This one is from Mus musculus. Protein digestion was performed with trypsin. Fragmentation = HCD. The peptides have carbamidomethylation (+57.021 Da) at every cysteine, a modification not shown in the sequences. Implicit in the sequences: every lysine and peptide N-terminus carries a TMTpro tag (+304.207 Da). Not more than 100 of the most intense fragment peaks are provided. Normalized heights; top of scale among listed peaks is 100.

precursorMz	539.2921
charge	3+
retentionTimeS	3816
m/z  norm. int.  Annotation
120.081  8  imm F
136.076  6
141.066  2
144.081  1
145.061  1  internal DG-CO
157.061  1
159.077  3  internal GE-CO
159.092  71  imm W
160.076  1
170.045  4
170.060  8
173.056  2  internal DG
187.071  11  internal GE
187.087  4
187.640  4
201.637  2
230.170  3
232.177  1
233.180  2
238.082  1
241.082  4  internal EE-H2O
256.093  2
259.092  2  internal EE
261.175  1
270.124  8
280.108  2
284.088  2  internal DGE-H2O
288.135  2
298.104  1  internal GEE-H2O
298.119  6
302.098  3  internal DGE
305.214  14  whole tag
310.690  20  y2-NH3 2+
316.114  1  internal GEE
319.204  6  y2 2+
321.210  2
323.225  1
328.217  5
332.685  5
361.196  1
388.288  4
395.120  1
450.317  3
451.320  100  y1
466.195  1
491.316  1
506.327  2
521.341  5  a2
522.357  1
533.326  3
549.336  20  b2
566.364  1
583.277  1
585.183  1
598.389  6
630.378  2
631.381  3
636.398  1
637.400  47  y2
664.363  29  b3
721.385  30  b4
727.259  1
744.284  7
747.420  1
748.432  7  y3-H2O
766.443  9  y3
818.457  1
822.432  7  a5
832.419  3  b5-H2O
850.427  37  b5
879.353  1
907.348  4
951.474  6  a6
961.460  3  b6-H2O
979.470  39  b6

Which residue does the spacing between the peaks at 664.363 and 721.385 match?
That is a gap of 57.022, so it matches glycine (G) (residue mass 57.021).

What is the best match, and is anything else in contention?
PFDGEEWK (0.99)

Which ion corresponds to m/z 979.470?
m/z 979.470 is assigned as b6, that is, the first 6 residues (PFDGEE), charge 1+.

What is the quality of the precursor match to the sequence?
The theoretical m/z is 539.2919, which gives an error of +0.4 ppm.

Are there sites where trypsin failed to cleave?
No.